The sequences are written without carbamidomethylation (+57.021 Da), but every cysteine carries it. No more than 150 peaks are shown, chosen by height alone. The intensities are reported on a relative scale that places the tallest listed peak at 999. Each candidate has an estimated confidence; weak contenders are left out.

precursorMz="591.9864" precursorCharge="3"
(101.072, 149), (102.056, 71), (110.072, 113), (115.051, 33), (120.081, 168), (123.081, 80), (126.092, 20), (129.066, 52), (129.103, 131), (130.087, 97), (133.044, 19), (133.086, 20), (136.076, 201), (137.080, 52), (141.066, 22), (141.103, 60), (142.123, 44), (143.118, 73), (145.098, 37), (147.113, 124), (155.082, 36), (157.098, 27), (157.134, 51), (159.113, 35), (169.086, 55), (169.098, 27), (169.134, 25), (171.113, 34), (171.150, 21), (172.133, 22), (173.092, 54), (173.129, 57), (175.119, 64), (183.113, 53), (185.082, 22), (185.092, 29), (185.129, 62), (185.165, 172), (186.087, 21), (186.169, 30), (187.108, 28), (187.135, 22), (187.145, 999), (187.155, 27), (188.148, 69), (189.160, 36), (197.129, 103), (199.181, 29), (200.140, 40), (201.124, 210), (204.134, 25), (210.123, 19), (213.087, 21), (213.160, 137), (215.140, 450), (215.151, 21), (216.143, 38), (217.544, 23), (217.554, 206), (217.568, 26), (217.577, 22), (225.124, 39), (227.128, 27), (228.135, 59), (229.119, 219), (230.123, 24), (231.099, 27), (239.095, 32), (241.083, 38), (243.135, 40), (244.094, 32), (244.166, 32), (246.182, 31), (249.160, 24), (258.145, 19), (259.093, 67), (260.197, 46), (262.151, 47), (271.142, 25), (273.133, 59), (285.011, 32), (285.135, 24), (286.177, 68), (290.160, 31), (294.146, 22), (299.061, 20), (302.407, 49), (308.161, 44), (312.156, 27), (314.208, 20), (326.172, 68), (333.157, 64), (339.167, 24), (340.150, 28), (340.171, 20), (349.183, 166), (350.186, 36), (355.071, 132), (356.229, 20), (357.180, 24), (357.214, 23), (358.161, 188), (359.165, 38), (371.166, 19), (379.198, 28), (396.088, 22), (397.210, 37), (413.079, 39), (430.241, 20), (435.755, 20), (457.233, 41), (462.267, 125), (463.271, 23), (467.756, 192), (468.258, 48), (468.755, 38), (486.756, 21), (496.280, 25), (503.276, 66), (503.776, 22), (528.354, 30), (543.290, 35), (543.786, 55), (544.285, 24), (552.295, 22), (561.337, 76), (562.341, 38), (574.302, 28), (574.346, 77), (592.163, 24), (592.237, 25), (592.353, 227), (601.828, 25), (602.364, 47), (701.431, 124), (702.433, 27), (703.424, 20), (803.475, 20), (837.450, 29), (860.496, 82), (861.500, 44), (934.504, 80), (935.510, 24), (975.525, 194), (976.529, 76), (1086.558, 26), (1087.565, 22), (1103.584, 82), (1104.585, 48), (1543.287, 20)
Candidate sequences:
* TIVEEVQDGK(gg)VISSR [0.99]
Molecular formula: C74H128N22O28 | Calculated mass: 1772.9268 Da | Error: +5.9 ppm | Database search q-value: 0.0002 | Taxon: Homo sapiens
Peak identities:
101.072 immonium Q
102.056 immonium E
175.119 y1
187.145 a2
188.148 a2 isotope
197.129 b2-H2O
215.140 b2
216.143 b2 isotope
262.151 y2
314.208 b3
339.167 int. EVQ-H2O
340.150 int. VEE-H2O
349.183 y3
350.186 y3 isotope
357.180 int. EVQ
358.161 int. VEE
359.165 int. VEE isotope
457.233 int. VEEV
462.267 y4
463.271 y4 isotope
543.290 y9-H2O²⁺
543.786 y9-NH3²⁺
544.285 y9-NH3²⁺ isotope
552.295 y9²⁺
561.337 y5
562.341 y5 isotope
601.828 y10²⁺
803.475 y6
860.496 y7
861.500 y7 isotope
975.525 y8
976.529 y8 isotope
1086.558 y9-NH3
1087.565 y9-NH3 isotope
1103.584 y9
1104.585 y9 isotope

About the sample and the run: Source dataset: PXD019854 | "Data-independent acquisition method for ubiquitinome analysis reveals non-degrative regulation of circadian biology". Sampled organism(s): Homo sapiens. Experimental condition: strain: U2OS; material: cells; treatment: MG132 (proteasome inhibitor); dose: 10 µM; time: 4 h; medium: DMEM with 10% fetal bovine serum; extract: diGly (K-ε-GG) antibody enrichment; fraction: pool P1. The protease used was trypsin. Which instrument and fragmentation? Q Exactive and HCD.